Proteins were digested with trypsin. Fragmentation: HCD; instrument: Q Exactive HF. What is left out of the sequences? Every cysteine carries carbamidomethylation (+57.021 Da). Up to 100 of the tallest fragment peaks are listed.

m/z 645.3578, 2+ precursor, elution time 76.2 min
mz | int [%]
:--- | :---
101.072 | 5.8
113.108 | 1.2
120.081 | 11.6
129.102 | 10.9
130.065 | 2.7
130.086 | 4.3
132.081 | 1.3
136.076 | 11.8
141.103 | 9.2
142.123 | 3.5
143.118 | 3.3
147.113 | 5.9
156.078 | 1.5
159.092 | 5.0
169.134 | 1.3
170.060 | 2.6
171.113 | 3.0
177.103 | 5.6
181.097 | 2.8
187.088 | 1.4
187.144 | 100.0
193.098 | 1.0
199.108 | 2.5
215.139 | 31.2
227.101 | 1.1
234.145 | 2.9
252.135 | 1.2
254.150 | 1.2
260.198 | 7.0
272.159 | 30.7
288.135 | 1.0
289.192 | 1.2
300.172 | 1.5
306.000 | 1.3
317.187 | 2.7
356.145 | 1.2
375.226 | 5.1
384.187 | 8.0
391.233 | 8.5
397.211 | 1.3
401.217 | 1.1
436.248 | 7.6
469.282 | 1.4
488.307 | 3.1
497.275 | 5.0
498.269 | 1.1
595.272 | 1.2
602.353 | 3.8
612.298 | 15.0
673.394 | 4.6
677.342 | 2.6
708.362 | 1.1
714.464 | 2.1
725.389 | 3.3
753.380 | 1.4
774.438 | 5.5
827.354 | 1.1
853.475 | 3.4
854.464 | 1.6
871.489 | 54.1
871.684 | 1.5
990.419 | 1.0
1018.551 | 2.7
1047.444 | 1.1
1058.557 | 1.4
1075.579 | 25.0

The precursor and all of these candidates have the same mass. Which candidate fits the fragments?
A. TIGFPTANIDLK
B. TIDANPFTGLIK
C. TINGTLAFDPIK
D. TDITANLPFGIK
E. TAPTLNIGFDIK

Choice A, TIGFPTANIDLK. Match counts for b and y ions: 13 for A, 5 for B, 4 for C, 2 for D and 3 for E.

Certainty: secure
Ion assignments:
- 187.144: a2
- 871.489: y8
- 215.139: b2
- 272.159: b3
- 1075.579: y10
- 612.298: internal PTANID
- 120.081: F immonium
- 129.102: y1-H2O
- 384.187: internal PTAN
- 436.248: y8(2+)
- 260.198: y2
- 147.113: y1
- 774.438: y7
- 375.226: y3
- 497.275: internal PTANI
- 673.394: y6
- 130.086: y1-NH3
- 602.353: y5
- 853.475: y8-H2O
- 143.118: internal IG-CO
- 488.307: y4
- 171.113: internal IG
- 181.097: internal PT-H2O
- 1018.551: y9
- 199.108: internal PT
- 854.464: y8-NH3
- 1058.557: y10-NH3
- 254.150: b3-H2O
- 401.217: b4-H2O
- 498.269: b5-H2O